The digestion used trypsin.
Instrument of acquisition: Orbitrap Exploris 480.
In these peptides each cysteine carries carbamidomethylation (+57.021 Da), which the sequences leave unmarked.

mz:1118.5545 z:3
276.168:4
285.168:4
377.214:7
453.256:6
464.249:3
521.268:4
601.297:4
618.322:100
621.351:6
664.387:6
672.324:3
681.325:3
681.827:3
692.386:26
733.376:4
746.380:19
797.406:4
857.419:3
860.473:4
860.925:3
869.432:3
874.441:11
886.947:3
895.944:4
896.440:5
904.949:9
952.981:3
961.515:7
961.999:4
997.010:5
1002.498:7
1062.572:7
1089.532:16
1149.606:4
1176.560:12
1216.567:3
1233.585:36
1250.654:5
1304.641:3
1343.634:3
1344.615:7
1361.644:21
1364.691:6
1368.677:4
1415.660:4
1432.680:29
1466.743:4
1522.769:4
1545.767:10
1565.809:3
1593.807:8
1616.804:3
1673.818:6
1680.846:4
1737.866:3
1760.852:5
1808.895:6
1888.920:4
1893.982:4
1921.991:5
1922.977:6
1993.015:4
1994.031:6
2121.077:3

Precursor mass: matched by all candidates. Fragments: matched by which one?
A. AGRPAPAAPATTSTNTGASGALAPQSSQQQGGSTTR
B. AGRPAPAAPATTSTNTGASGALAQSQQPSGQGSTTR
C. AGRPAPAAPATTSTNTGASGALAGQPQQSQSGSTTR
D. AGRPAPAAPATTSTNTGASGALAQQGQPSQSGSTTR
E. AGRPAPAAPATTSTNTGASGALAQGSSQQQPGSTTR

AGRPAPAAPATTSTNTGASGALAQGSSQQQPGSTTR, candidate E. b and y ion matches: 34 for A, 36 for B, 37 for C, 36 for D and 44 for E.

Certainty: 0.99
Annotated peaks: y2 at 276.168, b3 at 285.168, y3 at 377.214, b5 at 453.256, y4 at 464.249, y5 at 521.268, y6-17 at 601.297, y6 at 618.322, b7 at 621.351, a8 at 664.387, y13-18(2+) at 672.324, y13(2+) at 681.325, y13(2+) isotope at 681.827, b8 at 692.386, b16(2+) at 733.376, y7 at 746.380, b18(2+) at 797.406, y8-17 at 857.419, b10 at 860.473, b20-17(2+) at 860.925, b20(2+) at 869.432, y8 at 874.441, b21-18(2+) at 895.944, b21-17(2+) at 896.440, b21(2+) at 904.949, b22-17(2+) at 952.981, b11 at 961.515, b23(2+) at 997.010, y9 at 1002.498, b12 at 1062.572, y10 at 1089.532, b13 at 1149.606, y11 at 1176.560, y12-17 at 1216.567, y12 at 1233.585, b14 at 1250.654, b29(2+) at 1304.641, y13-18 at 1343.634, y13-17 at 1344.615, y13 at 1361.644, b15 at 1364.691, b30(2+) at 1368.677, y14-17 at 1415.660, y14 at 1432.680, b17 at 1522.769, y15 at 1545.767, a18 at 1565.809, b18 at 1593.807, y16 at 1616.804, y17 at 1673.818, b19 at 1680.846, b20 at 1737.866, y18 at 1760.852, b21 at 1808.895, y20 at 1888.920, a22 at 1893.982, b22 at 1921.991, b23 at 1993.015, b23 isotope at 1994.031, b24 at 2121.077